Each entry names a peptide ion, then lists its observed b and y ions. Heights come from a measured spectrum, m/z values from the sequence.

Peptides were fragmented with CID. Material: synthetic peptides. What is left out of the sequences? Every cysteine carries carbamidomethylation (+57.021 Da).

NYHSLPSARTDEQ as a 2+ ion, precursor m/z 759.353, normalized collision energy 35
276.1190|1 [y2]
403.6856|2 [y7^2]
415.1725|10 [b3]
435.7089|1 [b8^2]
502.2045|11 [b4]
513.7594|2 [b9^2]
552.2700|2 [y10^2]
615.2885|21 [b5]
620.7994|70 [y11^2]
621.7968|18 [b11^2]
648.2947|4 [y5]
686.3180|22 [b12^2]
702.3311|10 [y12^2]
712.3413|2 [b6]
719.3318|7 [y6]
806.3639|2 [y7]
870.4105|3 [b8]
903.4166|100 [y8]
1016.5007|23 [y9]
1026.5116|3 [b9]
1103.5327|29 [y10]
1240.5917|4 [y11]
1242.5862|4 [b11]
1371.6288|4 [b12]

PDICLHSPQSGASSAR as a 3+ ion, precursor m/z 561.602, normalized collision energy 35
167.0977|1 [y3^2]
175.1190|3 [y1]
213.0870|21 [b2]
246.1561|2 [y2]
274.6430|1 [y6^2]
318.1590|1 [y7^2]
326.1711|6 [b3]
333.1881|4 [y3]
368.6760|11 [b6^2]
382.1883|3 [y8^2]
412.1920|21 [b7^2]
420.2201|18 [y4]
430.7147|59 [y9^2]
460.7184|9 [b8^2]
474.2307|25 [y10^2]
486.2017|11 [b4]
491.2572|14 [y5]
524.7477|31 [b9^2]
542.7601|64 [y11^2]
548.2787|31 [y6]
568.2637|2 [b10^2]
596.7744|50 [b11^2]
599.2858|16 [b5]
632.2930|8 [b12^2]
635.3107|48 [y7]
675.8090|5 [b13^2]
679.3175|23 [y13^2]
719.3250|5 [b14^2]
736.3447|100 [b6]
754.8436|3 [b15^2]
763.3693|12 [y8]
793.3730|49 [y15^2]
823.3767|24 [b7]
860.4221|24 [y9]
920.4294|2 [b8]
947.4541|11 [y10]
1048.4880|2 [b9]
1084.5131|1 [y11]

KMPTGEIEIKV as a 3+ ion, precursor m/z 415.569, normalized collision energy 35
118.0863|2 [y1]
130.5750|1 [b2^2]
179.1014|2 [b3^2]
229.6252|3 [b4^2]
244.6576|4 [y4^2]
246.1812|4 [y2]
258.1360|1 [b5^2]
260.1427|4 [b2]
301.1996|26 [y5^2]
322.6573|14 [b6^2]
357.1955|21 [b3]
359.2653|17 [y3]
365.7209|19 [y6^2]
379.1993|35 [b7^2]
394.2316|10 [y7^2]
443.7206|9 [b8^2]
444.7555|7 [y8^2]
458.2432|3 [b4]
488.3079|33 [y4]
493.2819|5 [y9^2]
500.2626|9 [b9^2]
515.2646|8 [b5]
558.8021|3 [y10^2]
564.3101|100 [b10^2]
601.3920|11 [y5]
644.3073|23 [b6]
757.3913|3 [b7]
999.5179|4 [b9]

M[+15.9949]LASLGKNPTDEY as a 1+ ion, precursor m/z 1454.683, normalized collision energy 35
532.2800|5 [b5]
589.3014|4 [b6]
624.2512|19 [y5]
717.3964|19 [b7]
738.2941|14 [y6]
831.4393|69 [b8]
866.3890|16 [y7]
923.4105|60 [y8]
928.4921|2 [b9]
1029.5398|7 [b10]
1036.4945|24 [y9]
1123.5266|47 [y10]
1144.5667|100 [b11]
1194.5637|30 [y11]
1273.6093|54 [b12]
1307.6478|4 [y12]

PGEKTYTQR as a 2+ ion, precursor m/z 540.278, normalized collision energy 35
155.0815|2 [b2]
175.1190|6 [y1]
284.1241|30 [b3]
303.1775|5 [y2]
389.1925|1 [b7^2]
398.7192|10 [y6^2]
404.2252|14 [y3]
412.2191|20 [b4]
453.2218|2 [b8^2]
463.2405|9 [y7^2]
491.7513|34 [y8^2]
513.2667|8 [b5]
567.2885|45 [y4]
668.3362|100 [y5]
676.3301|4 [b6]
777.3777|3 [b7]
796.4312|31 [y6]
905.4363|9 [b8]
925.4738|8 [y7]
982.4952|11 [y8]

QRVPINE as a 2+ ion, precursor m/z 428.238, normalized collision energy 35
148.0604|29 [y1]
262.1034|84 [y2]
285.1670|13 [b2]
297.6897|3 [b5^2]
354.7112|58 [b6^2]
364.2085|3 [y6^2]
384.2354|39 [b3]
472.2402|42 [y4]
481.2881|3 [b4]
571.3086|13 [y5]
594.3722|100 [b5]
708.4152|58 [b6]